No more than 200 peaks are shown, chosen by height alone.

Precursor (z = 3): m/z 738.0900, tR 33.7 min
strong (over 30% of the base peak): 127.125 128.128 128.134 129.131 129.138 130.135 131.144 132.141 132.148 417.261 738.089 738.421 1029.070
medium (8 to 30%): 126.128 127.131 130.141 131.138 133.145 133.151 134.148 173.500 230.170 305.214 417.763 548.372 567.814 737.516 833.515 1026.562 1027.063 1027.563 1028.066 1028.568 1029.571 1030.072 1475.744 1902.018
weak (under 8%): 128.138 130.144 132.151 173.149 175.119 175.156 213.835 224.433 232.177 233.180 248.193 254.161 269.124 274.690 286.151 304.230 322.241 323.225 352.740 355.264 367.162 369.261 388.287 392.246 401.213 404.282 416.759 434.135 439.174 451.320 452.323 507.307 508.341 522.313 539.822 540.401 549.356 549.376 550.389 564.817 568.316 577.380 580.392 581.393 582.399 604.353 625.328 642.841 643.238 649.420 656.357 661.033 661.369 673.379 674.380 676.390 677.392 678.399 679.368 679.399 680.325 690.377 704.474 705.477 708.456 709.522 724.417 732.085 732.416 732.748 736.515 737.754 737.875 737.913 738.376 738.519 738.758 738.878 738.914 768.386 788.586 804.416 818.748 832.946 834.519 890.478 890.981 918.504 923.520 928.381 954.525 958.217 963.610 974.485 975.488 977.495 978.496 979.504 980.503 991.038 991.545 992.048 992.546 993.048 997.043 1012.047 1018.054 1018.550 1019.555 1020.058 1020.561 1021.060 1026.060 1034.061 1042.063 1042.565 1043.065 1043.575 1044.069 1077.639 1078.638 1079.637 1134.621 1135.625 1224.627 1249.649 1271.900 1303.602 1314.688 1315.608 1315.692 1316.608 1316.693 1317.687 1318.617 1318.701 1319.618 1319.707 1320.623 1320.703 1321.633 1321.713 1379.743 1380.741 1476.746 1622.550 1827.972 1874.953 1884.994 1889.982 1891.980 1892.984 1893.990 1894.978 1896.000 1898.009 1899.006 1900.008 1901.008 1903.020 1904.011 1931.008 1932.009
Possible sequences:
- (+304.21)-K(+304.21)PEDWDERPK(+304.21) (confident, 99%)
Formula: C81[13C]21H161N19[15N]6O28
Explained intensity: 67%
Bonds covered: 7 of 9
Order not shown by the fragments: P2-E3, W5-D6
Fragment ions: 126.128 reporter; 127.125 reporter; 127.131 reporter; 128.128 reporter; 128.134 reporter; 128.138 reporter; 129.131 reporter; 129.138 reporter; 130.135 reporter; 130.141 reporter; 130.144 reporter; 131.138 reporter; 131.144 reporter; 132.141 reporter; 132.148 reporter; 132.151 reporter; 133.145 reporter; 133.151 reporter; 134.148 reporter; 274.690 y2++; 305.214 tag ion; 352.740 y3++; 369.261 b1++; 417.261 y4++; 417.763 y4++ isotope; 451.320 y1; 452.323 y1 isotope; 539.822 b4++; 548.372 y2; 549.376 y2 isotope; 567.814 y6++; 568.316 y6++ isotope; 625.328 y7++; 643.238 internal PEDWD; 690.377 b6++; 704.474 y3; 705.477 y3 isotope; 709.522 a1; 732.085 prec-H2O+++; 732.416 prec-NH3+++; 732.748 prec-NH3+++ isotope; 738.089 prec+++; 738.421 prec+++ isotope; 738.758 prec+++ 2nd isotope; 832.946 b8++; 833.515 y4; 834.519 y4 isotope; 963.610 b3; 1078.638 b4; 1079.637 b4 isotope; 1134.621 y6; 1135.625 y6 isotope; 1249.649 y7; 1379.743 b6; 1380.741 b6 isotope; 1475.744 y9; 1476.746 y9 isotope

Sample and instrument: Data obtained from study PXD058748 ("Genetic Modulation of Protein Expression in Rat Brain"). The sample material stems from Rattus norvegicus. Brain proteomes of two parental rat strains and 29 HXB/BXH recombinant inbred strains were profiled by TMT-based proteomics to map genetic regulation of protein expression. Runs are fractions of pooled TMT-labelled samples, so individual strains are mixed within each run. Recorded for this sample: material: whole brain. The peptides come from proteins digested with trypsin. Tandem mass spectra were obtained on Orbitrap Fusion by means of HCD fragmentation.